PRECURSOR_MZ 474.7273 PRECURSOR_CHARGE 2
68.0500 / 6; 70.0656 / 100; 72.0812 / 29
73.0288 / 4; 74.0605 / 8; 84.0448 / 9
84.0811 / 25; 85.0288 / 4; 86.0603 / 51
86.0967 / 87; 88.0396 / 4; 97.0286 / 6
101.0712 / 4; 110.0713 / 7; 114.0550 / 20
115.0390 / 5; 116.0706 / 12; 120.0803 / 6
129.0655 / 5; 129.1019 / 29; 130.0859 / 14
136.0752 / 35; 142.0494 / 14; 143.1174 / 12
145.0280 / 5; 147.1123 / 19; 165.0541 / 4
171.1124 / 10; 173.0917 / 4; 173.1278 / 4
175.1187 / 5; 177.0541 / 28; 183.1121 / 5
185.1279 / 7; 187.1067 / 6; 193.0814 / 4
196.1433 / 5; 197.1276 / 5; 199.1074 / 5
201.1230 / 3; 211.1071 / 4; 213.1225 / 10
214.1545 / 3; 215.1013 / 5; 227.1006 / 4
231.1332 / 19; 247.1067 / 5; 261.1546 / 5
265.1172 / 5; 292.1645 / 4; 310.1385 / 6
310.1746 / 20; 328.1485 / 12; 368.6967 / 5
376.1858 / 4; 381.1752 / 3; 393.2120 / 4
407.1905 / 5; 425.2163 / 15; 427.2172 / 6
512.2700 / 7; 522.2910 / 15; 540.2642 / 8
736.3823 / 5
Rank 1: LGSAYM[+15.9949]YK
Confidence in the match: very weak
Neutral mass: 947.440 Da
Fragment ions: 84.0811 = imm K-NH3 | 86.0967 = imm L/I | 129.1019 = y1-H2O+ | 130.0859 = y1-NH3+ | 136.0752 = imm Y | 143.1174 = a2+ | 147.1123 = y1+ | 171.1124 = b2+ | 292.1645 = y2-H2O+ | 310.1746 = y2+ | 393.2120 = y3-CH4SO+

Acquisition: Species of origin: Aspergillus niger. Sample conditions: extract: tryptic peptides. Protein digestion was performed with trypsin. Instrument for these spectra: Q Exactive.